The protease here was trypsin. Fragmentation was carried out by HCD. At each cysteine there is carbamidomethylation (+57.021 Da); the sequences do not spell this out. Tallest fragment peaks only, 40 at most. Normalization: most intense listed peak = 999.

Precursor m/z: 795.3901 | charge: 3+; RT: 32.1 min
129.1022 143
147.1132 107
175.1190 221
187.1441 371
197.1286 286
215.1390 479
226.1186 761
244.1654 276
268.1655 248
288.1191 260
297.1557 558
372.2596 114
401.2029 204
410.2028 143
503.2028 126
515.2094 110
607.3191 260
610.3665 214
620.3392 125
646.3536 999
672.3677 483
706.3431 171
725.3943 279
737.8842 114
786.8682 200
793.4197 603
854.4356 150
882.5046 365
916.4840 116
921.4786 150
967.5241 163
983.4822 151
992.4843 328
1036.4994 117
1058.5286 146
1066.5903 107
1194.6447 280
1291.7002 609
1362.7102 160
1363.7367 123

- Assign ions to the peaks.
  147.1132 is y1+ +K; 244.1654 is y2+ +P; 372.2596 is y3+ +K; 610.3665 is y5+ +HT; 725.3943 is y6+ +N(deam); 854.4356 is y7+ +E; 967.5241 is y8+ +L; 1066.5903 is y9+ +V; 1194.6447 is y10+ +Q; 992.4843 is y19++; 215.1390 is b2+ +LT; 401.2029 is b4+ +AD; 129.1022 is y1-H2O+; 983.4822 is y19-H2O++; 197.1286 is b2-H2O+; 268.1655 is b3-H2O+; 187.1441 is a2+; 288.1191 is internal-TAD; 515.2094 is internal-PGGSSE

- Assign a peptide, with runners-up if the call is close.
  LTADPGGSSETSSQVLEN(deam)HTKPK (0.99)